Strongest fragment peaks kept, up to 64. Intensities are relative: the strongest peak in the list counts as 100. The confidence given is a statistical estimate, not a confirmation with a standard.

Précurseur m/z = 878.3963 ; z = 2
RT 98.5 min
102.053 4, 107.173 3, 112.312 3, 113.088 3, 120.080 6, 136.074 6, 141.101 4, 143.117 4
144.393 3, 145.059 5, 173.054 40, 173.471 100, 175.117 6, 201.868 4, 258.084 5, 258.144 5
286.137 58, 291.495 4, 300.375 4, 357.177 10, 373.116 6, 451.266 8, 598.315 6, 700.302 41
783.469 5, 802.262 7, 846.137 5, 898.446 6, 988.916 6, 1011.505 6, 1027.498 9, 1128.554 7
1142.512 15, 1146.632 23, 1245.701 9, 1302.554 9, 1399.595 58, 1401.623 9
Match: (+43.01)-ELAPC(+57.02)DENWFYIR
Confidence: highly likely
Chemical formula: C79H110N20O24S
Monoisotopic mass: 1754.7723 Da
Error: +3.3 ppm
Intensity explained: 57%
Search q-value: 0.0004
Protein: Small ribosomal subunit protein eS19 (H4Q32_017626, A0ABQ8LX95)
Location: 46-58
Organism: Labeo rohita
Observed mass: 1754.778 Da
Order not fixed by the main ion series: N8-F10, Y11-I12
Peaks accounted for: 175.117 is y1, 451.266 is y3, 898.446 is y6, 1027.498 is y7, 1142.512 is y8, 1302.554 is y9, 1399.595 is y10, 700.302 is y10 2+, 173.054 is b1, 286.137 is b2, 357.177 is b3, 145.059 is a1, 258.144 is a2, 373.116 is int(PC(+57.02)D), 102.053 is E immonium, 120.080 is F immonium, 136.074 is Y immonium

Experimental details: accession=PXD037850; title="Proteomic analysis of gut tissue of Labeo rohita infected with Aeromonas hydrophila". Origin (species): Labeo rohita. Sample conditions: material: intestine tissue; treatment: vehicle (PBS injection); time: 48 hours post infection. Protease for the digest: trypsin. Instrument and fragmentation method: Orbitrap Fusion, HCD.